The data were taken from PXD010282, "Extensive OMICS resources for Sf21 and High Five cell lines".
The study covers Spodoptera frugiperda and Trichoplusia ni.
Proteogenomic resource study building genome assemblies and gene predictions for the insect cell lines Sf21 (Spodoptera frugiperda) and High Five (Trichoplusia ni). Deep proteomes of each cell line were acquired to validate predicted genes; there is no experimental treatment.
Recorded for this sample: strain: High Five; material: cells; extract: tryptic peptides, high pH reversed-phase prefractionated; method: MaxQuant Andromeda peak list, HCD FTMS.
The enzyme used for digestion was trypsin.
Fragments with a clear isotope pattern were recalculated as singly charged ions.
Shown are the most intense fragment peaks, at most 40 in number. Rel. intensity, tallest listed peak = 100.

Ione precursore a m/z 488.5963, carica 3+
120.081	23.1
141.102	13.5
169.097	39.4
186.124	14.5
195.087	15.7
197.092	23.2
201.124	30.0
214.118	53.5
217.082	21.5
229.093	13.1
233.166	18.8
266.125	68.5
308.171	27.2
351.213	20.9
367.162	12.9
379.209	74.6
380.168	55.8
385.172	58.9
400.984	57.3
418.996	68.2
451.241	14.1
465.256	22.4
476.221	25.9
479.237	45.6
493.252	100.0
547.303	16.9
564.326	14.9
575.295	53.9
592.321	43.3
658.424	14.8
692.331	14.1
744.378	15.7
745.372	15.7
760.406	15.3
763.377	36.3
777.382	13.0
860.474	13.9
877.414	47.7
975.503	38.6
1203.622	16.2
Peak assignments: 658.42 (y6), 860.47 (y8 +SD), 975.50 (y9 +D), 1203.62 (y11 +DL), 233.17 (a2), 120.08 (immonium F)
Suggested sequence: IFDLDSDGVLNKK - 0.90
PTMs: none | Chemical formula: C65H106N16O22 | Error: +0.2 ppm | Stretches of unproven order: I1-F2, D3-L4, S6-D7, G8-K13